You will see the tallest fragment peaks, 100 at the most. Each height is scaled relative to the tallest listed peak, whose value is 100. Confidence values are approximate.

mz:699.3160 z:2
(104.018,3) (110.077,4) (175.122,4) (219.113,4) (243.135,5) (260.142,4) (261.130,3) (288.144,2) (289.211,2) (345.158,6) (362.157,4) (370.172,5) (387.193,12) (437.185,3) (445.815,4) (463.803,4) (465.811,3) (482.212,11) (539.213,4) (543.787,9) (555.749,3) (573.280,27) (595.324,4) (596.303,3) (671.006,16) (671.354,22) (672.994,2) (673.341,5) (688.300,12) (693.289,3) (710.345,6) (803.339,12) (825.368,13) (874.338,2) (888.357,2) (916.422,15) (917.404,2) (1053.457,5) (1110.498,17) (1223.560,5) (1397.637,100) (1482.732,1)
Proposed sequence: C[Propionamide]LGHLDDWPDR, 0.99
Formula: C60H88N18O19S
Calculated monoisotopic mass: 1396.6194 Da
Error: -1.4 ppm
Matched intensity: 40%
Cleavages seen: 9 of 10
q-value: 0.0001
Protein: Glycogen debranching enzyme (agla, A0A8C4DB78)
Taxon: Dicentrarchus labrax
Residues the ladder does not order: P9-D10
Peak labels: y4 = 573.280, y9 = 1110.498, y7 = 916.422, b7 = 825.368, y3 = 387.193, y6 = 803.339, y5 = 688.300, b4 = 482.212, b3 = 345.158, y8 = 1053.457, y3-NH3 = 370.172, y10 = 1223.560, y1 = 175.122, a2 = 260.142, y9++ = 555.749

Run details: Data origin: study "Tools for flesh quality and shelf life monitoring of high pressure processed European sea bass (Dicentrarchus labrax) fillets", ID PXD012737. The sample analysed here came from Dicentrarchus labrax. Sample conditions: run type: pooled QC. Enzyme used for proteolysis: trypsin. The mass spectrometer was TripleTOF 5600.